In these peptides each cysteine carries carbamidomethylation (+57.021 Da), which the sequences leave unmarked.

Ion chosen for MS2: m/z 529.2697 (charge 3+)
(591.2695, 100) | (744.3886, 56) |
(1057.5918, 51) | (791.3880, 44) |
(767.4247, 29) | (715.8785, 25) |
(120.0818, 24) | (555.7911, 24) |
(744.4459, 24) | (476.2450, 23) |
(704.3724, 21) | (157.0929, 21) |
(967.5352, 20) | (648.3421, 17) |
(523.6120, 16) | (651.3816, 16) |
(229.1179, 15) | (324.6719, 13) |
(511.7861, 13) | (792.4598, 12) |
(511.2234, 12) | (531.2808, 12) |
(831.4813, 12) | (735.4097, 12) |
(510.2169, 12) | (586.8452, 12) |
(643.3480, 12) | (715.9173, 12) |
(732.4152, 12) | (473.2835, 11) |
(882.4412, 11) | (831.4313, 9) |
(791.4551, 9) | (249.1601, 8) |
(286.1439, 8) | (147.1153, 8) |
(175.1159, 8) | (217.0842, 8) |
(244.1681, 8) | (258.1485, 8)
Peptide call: RKESFFSLDATER
Match probability: 99%
Close rivals: n/a
Molecular formula: C69H108N20O23
Calculated monoisotopic mass: 1584.7896 Da
Precursor error: -1.5 ppm
Share of listed intensity explained: 43%
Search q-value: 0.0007
Residues the ladder does not order: R1-F5, A10-E12
Assignments:
- y1+, 175.12
- y4+, 476.25
- y5+, 591.27
- y6+, 704.37
- y7+, 791.39
- b5+, 648.34
- b5++, 324.67
- b7+, 882.44
- b9++, 555.79
- y2-H2O+, 286.14
- internal ES, 217.08
- internal LD, 229.12
- internal ESFF, 511.22
- imm F, 120.08

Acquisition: The sample material stems from Opisthorchis viverrini. Vesicles from adult fluke culture medium purified by ultracentrifugation and an iodixanol gradient; trypsin shaving, sonication cargo release, Triton/SDS membrane solubilisation; in-gel digestion (5 slices); Eksigent nanoLC C18, TripleTOF 6600, positive mode, information-dependent acquisition. Sample conditions: material: 120k extracellular vesicles from adult worm excretory/secretory products; medium: RPMI 1640 with 1% glucose; extract: intravesicular cargo proteins (sonication release); fraction: gel slice 2. Protease for the digest: trypsin. Note that the instrument was TripleTOF 6600.